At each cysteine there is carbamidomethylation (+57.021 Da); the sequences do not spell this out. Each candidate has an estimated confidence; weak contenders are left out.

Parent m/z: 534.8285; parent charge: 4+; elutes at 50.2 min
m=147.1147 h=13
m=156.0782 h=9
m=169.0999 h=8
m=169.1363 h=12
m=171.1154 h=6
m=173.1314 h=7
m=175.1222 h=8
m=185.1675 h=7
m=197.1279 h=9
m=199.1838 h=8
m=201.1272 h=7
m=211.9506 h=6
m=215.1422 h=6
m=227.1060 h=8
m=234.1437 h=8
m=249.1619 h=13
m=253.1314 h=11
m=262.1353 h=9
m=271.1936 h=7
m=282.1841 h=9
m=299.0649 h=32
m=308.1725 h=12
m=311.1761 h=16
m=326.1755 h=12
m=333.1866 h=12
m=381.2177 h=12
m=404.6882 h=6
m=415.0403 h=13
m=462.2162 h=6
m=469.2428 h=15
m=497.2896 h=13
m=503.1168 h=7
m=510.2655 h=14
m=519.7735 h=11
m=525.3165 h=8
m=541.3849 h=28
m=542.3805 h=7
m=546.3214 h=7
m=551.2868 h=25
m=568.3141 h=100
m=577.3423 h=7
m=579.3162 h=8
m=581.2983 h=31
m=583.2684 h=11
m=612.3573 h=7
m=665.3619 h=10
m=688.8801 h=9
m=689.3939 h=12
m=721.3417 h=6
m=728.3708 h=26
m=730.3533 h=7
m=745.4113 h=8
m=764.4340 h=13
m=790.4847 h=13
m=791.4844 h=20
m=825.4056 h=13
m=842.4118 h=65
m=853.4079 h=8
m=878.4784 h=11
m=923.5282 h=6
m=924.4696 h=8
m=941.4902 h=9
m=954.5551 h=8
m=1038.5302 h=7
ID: no peptide assigned
Measured neutral mass: 2135.285 Da

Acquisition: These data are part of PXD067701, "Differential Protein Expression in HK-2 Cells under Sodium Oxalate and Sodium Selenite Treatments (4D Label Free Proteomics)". The sample was sourced from Homo sapiens. Proteolytic enzyme: trypsin. The mass spectrometer used was Q Exactive, with HCD as the fragmentation method.